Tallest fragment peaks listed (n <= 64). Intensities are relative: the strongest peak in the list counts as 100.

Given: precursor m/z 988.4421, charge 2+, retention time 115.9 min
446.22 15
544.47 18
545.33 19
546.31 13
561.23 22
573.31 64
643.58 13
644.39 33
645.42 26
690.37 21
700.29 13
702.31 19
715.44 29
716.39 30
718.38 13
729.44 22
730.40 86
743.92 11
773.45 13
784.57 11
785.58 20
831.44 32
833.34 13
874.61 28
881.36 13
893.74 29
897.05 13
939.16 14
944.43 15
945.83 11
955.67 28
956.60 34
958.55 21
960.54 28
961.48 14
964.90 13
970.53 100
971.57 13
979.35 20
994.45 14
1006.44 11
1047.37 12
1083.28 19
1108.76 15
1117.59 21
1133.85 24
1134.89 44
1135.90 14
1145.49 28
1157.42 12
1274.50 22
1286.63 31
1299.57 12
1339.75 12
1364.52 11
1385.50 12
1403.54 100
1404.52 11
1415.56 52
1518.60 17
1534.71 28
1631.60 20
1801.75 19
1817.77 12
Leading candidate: (tmt)-DLDEEYYEEWAER
Assignment confidence: 0.99
PTMs: a TMT 6/10/11-plex tag on the N-terminus; Elemental formula: C85[13C]4H123N18[15N]O32; Theoretical neutral mass: 1974.8686 Da; Error: +0.5 ppm; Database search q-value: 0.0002; Species: Homo sapiens; Precursor neutral mass: 1974.870 Da; Order not shown by the fragments: W10-E12
Fragment annotation:
a3 545.33
y4 561.23
b3 573.31
y5 690.37
b4 702.31
b5 831.44
precursor-H2O++ 979.35
b6 994.45
y8 1145.49
b7 1157.42
y9 1274.50
b8 1286.63
y10-H2O 1385.50
y10 1403.54
y10 M+1 1404.52
b9 1415.56
y11 1518.60
y12 1631.60
b12 1801.75

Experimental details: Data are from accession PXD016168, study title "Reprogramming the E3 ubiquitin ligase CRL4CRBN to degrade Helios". The sample analysed here came from Homo sapiens. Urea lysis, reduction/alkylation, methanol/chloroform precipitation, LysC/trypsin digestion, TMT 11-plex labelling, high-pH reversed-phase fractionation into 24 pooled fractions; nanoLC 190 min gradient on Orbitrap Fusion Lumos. The sample: run type: fraction series; strain: Jurkat; material: cells; health: T-cell acute lymphoblastic leukemia cell line; time: 4 hours; tmt channels: vehicle (DMSO) x3, ALV1 1 µM, ALV2 1 µM; fraction: 1. Proteolytic enzyme: trypsin. Run on Orbitrap Fusion Lumos, fragmented with CID. MS2 resolution: low (0.5 m/z tolerance).